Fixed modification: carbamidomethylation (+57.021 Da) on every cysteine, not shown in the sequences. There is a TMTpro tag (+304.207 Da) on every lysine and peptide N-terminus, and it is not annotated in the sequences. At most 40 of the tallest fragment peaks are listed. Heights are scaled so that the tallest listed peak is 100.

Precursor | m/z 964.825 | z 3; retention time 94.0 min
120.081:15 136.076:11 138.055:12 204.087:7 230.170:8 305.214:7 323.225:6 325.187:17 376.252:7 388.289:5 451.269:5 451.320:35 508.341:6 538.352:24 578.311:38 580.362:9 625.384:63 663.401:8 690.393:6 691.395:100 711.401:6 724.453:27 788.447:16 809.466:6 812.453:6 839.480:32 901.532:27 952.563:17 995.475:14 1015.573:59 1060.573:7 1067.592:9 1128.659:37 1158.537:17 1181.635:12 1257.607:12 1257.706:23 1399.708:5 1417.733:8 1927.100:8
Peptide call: ASDLPLNIECFM[+15.9949]NDLDVSSK
Match probability: 99%
Modifications: oxidation on M12 | Formula: C112[13C]14H204N26[15N]4O42S2 | Bonds covered: 17 of 19 | Source protein: Heat shock 70 kDa protein 4L (Hspa4l, F7F2F3) | Residues: 460-479 | Precursor neutral mass: 2891.453 Da
What each peak is: y1 (451.320), y2 (538.352), y3 (625.384), y4 (724.453), y5 (839.480), y6 (952.563), y7 (1067.592), y8 (1181.635), b1 (376.252), b3 (578.311), b4 (691.395), b5 (788.447), b6 (901.532), b7 (1015.573), b8 (1128.659), b9 (1257.706), b10 (1417.733), a4 (663.401), int(PLN) (325.187), Imm-F (120.081), whole tag (305.214)

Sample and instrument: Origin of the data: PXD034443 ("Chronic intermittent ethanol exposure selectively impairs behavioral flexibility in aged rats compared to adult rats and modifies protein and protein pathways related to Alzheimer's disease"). This sample is of Rattus norvegicus origin. Experimental condition: material: hippocampus; time: young adult (8 weeks old at start); tmt mix: ethanol gavage and water gavage rats; fraction: 23. The protein sample was treated with trypsin for digestion. What were the spectra measured on? Q Exactive HF.